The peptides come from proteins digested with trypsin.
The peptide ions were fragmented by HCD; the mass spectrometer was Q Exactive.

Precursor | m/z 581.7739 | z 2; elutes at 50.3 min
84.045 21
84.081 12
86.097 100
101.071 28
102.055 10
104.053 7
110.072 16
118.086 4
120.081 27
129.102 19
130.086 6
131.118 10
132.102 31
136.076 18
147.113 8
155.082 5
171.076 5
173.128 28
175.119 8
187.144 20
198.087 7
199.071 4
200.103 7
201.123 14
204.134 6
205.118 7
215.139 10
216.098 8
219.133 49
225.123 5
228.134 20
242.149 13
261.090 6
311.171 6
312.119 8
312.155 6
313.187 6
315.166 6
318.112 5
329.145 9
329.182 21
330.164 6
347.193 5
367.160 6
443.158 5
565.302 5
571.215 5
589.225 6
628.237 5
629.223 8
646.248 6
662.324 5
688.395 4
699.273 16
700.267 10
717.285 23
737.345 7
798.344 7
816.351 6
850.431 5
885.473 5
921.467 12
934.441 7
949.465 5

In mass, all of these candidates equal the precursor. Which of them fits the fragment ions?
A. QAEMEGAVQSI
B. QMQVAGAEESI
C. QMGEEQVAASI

Answer: A

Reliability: very strong
Assignments:
ion	m/z
L/I immonium	86.097
y2	219.133
y1	132.102
a1	101.071
b7	717.285
E-H2O immonium	84.045
y3-H2O	329.182
VQ internal	228.134
b7-H2O	699.273
y2-H2O	201.123
b7-NH3	700.267
E immonium	102.055
b3	329.145
b3-NH3	312.119
b6-NH3	629.223
QS internal	216.098
b2	200.103
M immonium	104.053
QS-H2O internal	198.087
b8-H2O	798.344
EM internal	261.090
b6	646.248
b8	816.351
VQS internal	315.166
b5	589.225
y3-NH3	330.164
b5-H2O	571.215
MEG internal	318.112
b4-NH3	443.158
y3	347.193
b6-H2O	628.237